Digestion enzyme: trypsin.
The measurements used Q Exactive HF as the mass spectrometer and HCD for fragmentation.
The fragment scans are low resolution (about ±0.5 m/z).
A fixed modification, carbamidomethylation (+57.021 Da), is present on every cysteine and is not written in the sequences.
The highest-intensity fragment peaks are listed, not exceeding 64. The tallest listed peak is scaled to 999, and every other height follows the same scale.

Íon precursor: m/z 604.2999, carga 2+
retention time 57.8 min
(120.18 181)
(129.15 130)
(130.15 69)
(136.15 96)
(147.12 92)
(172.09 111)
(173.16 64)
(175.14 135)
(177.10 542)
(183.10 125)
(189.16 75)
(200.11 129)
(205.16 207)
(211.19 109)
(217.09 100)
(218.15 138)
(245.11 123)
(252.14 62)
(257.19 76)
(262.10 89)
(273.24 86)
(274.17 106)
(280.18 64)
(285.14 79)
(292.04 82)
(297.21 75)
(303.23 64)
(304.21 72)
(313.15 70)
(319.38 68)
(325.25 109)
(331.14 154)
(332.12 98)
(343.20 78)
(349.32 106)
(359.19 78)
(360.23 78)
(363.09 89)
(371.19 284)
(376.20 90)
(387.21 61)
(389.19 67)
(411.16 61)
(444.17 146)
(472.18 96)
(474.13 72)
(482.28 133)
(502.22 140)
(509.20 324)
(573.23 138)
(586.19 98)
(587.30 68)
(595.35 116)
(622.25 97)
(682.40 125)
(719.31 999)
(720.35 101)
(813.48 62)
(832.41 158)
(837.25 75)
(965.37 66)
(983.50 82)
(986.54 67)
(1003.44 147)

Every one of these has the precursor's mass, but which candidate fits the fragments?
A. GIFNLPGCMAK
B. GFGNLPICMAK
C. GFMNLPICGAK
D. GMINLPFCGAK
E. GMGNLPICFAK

B
Matched b and y ions per candidate: 6 for A, 15 for B, 6 for C, 4 for D and 5 for E.

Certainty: confident
Fragment ions: 120.18: Imm-F; 129.15: y1-H2O; 147.12: y1; 177.10: a2; 200.11: y2-H2O; 205.16: b2; 218.15: y2; 262.10: b3; 331.14: y3-H2O; 359.19: b4-NH3; 360.23: y6²⁺; 376.20: b4; 472.18: b5-NH3; 502.22: y9²⁺; 509.20: y4; 586.19: b6; 595.35: prec-H2O²⁺; 622.25: y5; 682.40: b7-NH3; 719.31: y6; 720.35: y6 isotope; 832.41: y7; 986.54: y9-NH3; 1003.44: y9